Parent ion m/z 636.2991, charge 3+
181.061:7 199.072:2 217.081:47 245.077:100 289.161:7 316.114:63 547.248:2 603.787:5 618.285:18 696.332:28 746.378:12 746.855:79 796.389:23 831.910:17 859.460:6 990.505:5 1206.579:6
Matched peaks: 245.077 is b2, 746.855 is y13++, 316.114 is b3, 217.081 is a2, 696.332 is y12++, 796.389 is y14++, 618.285 is y5, 831.910 is y15++, 746.378 is y6, 289.161 is y2, 1206.579 is y10, 859.460 is y7, 990.505 is y8, 603.787 is y10++, 547.248 is y4
Suggested sequence: DEAVTGQSEMLKAEENR
How sure: confident
PTMs: none; Calculated monoisotopic mass: 1905.8738 Da; Intensity explained: 98%; Taxon: Pseudomonas putida; Measured neutral mass: 1905.875 Da

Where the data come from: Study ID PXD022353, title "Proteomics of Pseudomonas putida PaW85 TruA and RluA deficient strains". Source organism: Pseudomonas putida KT2440. Sample details: strain: PaW85 (KT2440 isogenic); material: whole cells; genotype: wild type; medium: M9 glucose + casamino acids; time: mid-log phase. Enzyme: trypsin. Instrument for these spectra: LTQ Orbitrap XL.